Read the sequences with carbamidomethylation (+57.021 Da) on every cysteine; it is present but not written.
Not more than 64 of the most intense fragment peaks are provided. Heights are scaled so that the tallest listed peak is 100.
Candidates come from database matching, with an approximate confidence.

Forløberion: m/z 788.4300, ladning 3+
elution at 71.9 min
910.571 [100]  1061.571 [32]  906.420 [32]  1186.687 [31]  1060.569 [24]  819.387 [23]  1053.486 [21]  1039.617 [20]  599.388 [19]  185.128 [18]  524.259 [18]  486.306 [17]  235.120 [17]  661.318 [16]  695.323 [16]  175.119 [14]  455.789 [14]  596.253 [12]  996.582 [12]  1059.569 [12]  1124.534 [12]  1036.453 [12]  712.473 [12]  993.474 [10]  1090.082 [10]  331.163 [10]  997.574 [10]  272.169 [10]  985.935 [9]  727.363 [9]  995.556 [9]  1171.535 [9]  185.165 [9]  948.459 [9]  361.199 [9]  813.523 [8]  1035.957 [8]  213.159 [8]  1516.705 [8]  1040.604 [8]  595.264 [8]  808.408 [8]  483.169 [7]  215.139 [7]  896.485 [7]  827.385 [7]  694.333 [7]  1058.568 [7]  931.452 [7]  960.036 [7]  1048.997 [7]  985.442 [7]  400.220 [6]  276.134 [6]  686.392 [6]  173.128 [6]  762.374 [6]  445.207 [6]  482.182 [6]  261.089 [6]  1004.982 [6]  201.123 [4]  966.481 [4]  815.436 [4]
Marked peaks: y1 +R = 175.119, y2 +P = 272.169, y4 +TL = 486.306, y5 +L = 599.388, y6 +L = 712.473, y7 +T = 813.523, y8 +P = 910.571, y8²⁺ = 455.789, y9 +Q[+0.9840] = 1039.617, y10 +F = 1186.687, y16²⁺ = 960.036, y18²⁺ +ME = 1090.082, b2 +AI = 185.128, b4 +ME = 445.207, b6 +KL = 686.392, b7 +E = 815.436, b12²⁺ = 727.363
Top hit: AIMEKLEM[+15.9949]SKFQ[+0.9840]PTLLTLPR
How sure: 99%
Other possibilities: nothing close
PTMs: oxidation on M8 and deamidation on Q12; Elemental formula: C106H179N25O31S2; Matched intensity: 38%; Source protein: Plasma protease C1 inhibitor (SERPING1, P05155); Location: 381-400; Precursor neutral mass: 2362.268 Da; Residues the ladder does not order: A1-I2, M3-E4, K5-L6, M8-K10, T17-L18

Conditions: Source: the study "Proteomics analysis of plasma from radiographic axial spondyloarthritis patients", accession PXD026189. The sample under study is from Homo sapiens. Recorded for this sample: material: depleted plasma; treatment: adalimumab; clinical group: axial spondyloarthritis, non-responder. The protease here was trypsin. Analysis was carried out on Q Exactive HF.